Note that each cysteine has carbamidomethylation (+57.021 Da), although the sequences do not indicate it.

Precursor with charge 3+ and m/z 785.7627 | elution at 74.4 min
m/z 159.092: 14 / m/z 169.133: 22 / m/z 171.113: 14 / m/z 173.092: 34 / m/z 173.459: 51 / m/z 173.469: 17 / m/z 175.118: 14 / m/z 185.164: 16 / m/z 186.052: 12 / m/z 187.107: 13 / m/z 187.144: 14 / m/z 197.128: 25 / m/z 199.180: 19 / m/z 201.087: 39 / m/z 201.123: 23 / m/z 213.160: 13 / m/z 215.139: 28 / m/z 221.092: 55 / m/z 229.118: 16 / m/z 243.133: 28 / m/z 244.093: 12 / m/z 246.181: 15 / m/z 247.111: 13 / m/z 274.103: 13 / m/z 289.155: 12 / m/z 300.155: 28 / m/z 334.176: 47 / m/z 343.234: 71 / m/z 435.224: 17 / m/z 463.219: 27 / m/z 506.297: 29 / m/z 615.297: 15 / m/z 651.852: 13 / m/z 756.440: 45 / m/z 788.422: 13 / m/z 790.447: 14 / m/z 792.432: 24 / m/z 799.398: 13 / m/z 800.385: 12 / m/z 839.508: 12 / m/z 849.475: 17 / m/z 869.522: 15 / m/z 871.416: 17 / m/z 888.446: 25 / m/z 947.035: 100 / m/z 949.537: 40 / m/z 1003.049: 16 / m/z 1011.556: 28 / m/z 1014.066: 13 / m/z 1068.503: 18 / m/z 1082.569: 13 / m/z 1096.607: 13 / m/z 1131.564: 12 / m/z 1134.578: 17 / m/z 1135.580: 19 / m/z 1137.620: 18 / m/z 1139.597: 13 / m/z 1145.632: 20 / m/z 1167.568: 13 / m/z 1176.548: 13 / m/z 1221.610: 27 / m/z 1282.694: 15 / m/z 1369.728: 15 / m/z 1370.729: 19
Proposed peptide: YGIEPVITLSHFEIPYHLVK [confident]
Elemental formula: C114H171N25O29; Precursor mass error: -0.5 ppm; Explained intensity: 35%; Bond coverage: 11 of 19; Neutral mass: 2354.266 Da
Peak labels: 947.035 = y16++, 221.092 = b2, 334.176 = b3, 756.440 = y6, 300.155 = internal-GIE, 1011.556 = y17++, 463.219 = b4, 792.432 = y13++, 1145.632 = y9, 1370.729 = y11 13C, 435.224 = a4, 1003.049 = y17-NH3++, 1369.728 = y11, 246.181 = y2, 1282.694 = y10, 869.522 = y7, 1096.607 = y19++

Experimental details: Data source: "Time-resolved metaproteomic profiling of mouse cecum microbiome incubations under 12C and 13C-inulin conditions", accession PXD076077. Digestion was done with trypsin. Spectra were recorded on Orbitrap Fusion using HCD fragmentation.